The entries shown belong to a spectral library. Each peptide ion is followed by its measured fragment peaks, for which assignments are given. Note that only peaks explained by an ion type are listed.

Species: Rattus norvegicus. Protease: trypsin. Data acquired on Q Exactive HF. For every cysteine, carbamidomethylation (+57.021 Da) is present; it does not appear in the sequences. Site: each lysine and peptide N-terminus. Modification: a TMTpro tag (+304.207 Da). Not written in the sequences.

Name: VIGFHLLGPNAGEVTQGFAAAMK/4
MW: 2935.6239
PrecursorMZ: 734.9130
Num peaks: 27
110.071 40 imm. H
120.081 100 imm. F
186.087 8 int NA
230.113 10 int TQ
287.134 10 int TQG
305.214 15 tag ion
404.283 11 b1
451.320 95 y1
486.303 15 b6++
517.367 7 b2
574.388 9 b3
582.360 69 y2
653.397 55 y3
693.463 7 a4
721.457 47 b4
724.434 47 y4
795.472 19 y5
830.521 15 a5
858.515 95 b5
971.600 31 b6
1084.684 60 b7
1141.705 50 b8
1352.801 57 b10
1463.837 7 b12-NH3
1592.881 13 b13-NH3
1691.956 7 b14-NH3
1978.081 13 b17-NH3
Probability correct: 0.99

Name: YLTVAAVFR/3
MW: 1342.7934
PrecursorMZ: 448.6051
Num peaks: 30
115.086 3 int AA-CO
120.081 7 imm. F
143.081 2 int AA
143.118 5 int VA-CO
158.092 5 y1-NH3
171.113 4 int VA
173.128 22 int TV-CO
175.119 15 y1
183.113 2 int TV-H2O
201.123 6 int TV
219.149 2 int VF-CO
242.150 6 int VAA
247.144 1 int VF
272.160 3 int TVA
305.161 19 y2-NH3
305.214 1 tag ion
322.187 7 y2
343.197 2 int TVAA
404.229 2 y3-NH3
421.256 12 y3
440.283 100 a1
492.292 14 y4
553.367 7 a2
563.329 30 y5
581.361 22 b2
654.413 2 a3
662.398 8 y6
664.400 41 b3-H2O
682.409 6 b3
763.445 4 y7
Probability correct: 0.99

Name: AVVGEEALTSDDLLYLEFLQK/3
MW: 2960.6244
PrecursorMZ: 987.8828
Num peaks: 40
120.081 3 imm. F
136.076 9 imm. Y
187.071 2 int GE
189.087 3 int TS
215.139 3 int LT
243.133 2 int LE
249.160 5 int LY-CO
277.154 7 int LY
305.215 3 tag ion
316.114 2 int GEE
318.093 4 int SDD
348.256 27 a1
376.252 6 b1
390.203 2 int LEF
406.197 3 int YLE
419.141 19 int TSDD
451.319 38 y1
475.319 11 b2
561.367 4 y2-H2O
562.351 11 y2-NH3
574.388 19 b3
579.378 36 y2
631.408 4 b4
692.462 27 y3
760.452 11 b5
822.505 2 y4-NH3
839.530 29 y4
889.493 42 b6
960.532 100 b7
968.573 21 y5
1073.616 75 b8
1081.655 13 y6
1156.655 18 b9-H2O
1174.662 52 b9
1243.684 12 b10-H2O
1244.718 9 y7
1357.812 2 y8
1473.741 17 b12-H2O
1491.750 26 b12
1604.833 10 b13
Probability correct: 0.99

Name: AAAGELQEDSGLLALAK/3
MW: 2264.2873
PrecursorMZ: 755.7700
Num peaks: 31
185.128 3 int LA
242.150 10 int LQ
258.108 7 int QE
305.214 7 tag ion
348.257 3 a1
371.192 3 int ELQ
373.135 7 int QED
376.252 8 b1
447.289 10 b2
451.320 50 y1
486.220 4 int LQED
518.326 17 b3
522.357 63 y2
575.347 10 b4
635.441 42 y3
676.396 4 a5
704.390 100 b5
706.481 41 y4
789.480 3 a6
799.461 3 b6-H2O
817.474 90 b6
819.562 18 y5
927.524 4 b7-H2O
945.533 48 b7
1074.576 33 b8
1189.602 16 b9
1258.622 9 b10-H2O
1276.634 3 b10
1315.645 22 b11-H2O
1333.657 23 b11
1446.741 8 b12
Probability correct: 0.99

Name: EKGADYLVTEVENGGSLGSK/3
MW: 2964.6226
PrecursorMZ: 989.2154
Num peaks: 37
231.097 3 int TE
305.214 5 tag ion
434.257 4 b1
451.319 14 y1
538.351 14 y2
595.373 46 y3
708.458 18 y4
795.489 13 y5
852.510 14 y6
866.558 4 b2
909.531 27 y7
994.617 5 b4
1023.575 24 y8
1086.077 3 b15++
1109.643 57 b5
1135.594 5 y9-NH3
1152.617 25 y9
1244.712 4 a6
1251.687 11 y10
1272.707 54 b6
1357.796 18 a7
1380.730 7 y11
1385.791 100 b7
1456.866 8 a8
1464.750 3 y12-NH3
1481.775 10 y12
1484.860 89 b8
1567.896 29 b9-H2O
1580.844 4 y13
1585.907 37 b9
1686.954 11 a10
1696.938 36 b10-H2O
1714.948 72 b10
1786.022 5 a11
1814.017 26 b11
2057.102 8 b13
2240.161 5 b16-H2O
Probability correct: 0.99